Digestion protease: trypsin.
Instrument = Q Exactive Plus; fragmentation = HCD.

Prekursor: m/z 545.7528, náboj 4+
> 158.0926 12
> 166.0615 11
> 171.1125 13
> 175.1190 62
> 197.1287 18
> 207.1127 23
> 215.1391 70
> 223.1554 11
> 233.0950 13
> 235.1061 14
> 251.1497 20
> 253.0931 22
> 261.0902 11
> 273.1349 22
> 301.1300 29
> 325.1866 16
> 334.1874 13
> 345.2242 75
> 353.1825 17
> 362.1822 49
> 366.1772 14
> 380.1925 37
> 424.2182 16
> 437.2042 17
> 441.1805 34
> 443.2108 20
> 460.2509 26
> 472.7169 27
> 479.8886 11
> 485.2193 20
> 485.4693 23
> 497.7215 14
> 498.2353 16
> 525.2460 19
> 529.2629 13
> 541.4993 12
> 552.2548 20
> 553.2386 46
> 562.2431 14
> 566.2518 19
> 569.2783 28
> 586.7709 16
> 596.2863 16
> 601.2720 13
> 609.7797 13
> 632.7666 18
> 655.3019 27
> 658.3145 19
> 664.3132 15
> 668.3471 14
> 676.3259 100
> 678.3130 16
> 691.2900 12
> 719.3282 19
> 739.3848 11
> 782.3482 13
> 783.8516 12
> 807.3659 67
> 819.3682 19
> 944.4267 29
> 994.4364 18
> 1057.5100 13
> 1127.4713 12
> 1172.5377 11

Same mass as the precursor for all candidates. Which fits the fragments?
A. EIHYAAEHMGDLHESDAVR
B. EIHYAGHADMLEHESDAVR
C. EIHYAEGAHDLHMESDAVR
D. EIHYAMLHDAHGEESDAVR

C, sequence EIHYAEGAHDLHMESDAVR.

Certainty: 0.99
Labelled peaks: y6 at 676.3259; y3 at 345.2242; a2 at 215.1391; y7 at 807.3659; y1 at 175.1190; b3-H2O at 362.1822; b10-H2O²⁺ at 553.2386; b3 at 380.1925; internal HY at 301.1300; y8 at 944.4267; y11²⁺ at 655.3019; y8²⁺ at 472.7169; y4 at 460.2509; y17⁴⁺ iso1 at 485.4693; internal YA-CO at 207.1127; internal HY-CO at 273.1349; internal HD at 253.0931; internal IH at 251.1497; y17⁴⁺ at 485.2193; b4-H2O at 525.2460; y13²⁺ at 719.3282; y15²⁺ at 819.3682; y6-H2O at 658.3145; b18-H2O²⁺ at 994.4364; y11³⁺ at 437.2042; b5-H2O at 596.2863; y10²⁺ at 586.7709; b12-H2O²⁺ at 678.3130; b10²⁺ at 562.2431; internal HDL at 366.1772; internal YA at 235.1061; b11-H2O²⁺ at 609.7797; y9²⁺ at 529.2629; b7-H2O at 782.3482; y9 at 1057.5100; internal ME-CO at 233.0950; internal AV at 171.1125; y1-NH3 at 158.0926; prec-NH3⁴⁺ at 541.4993; y14²⁺ at 783.8516; y10 at 1172.5377; y13³⁺ at 479.8886; internal IH-CO at 223.1554; internal ME at 261.0902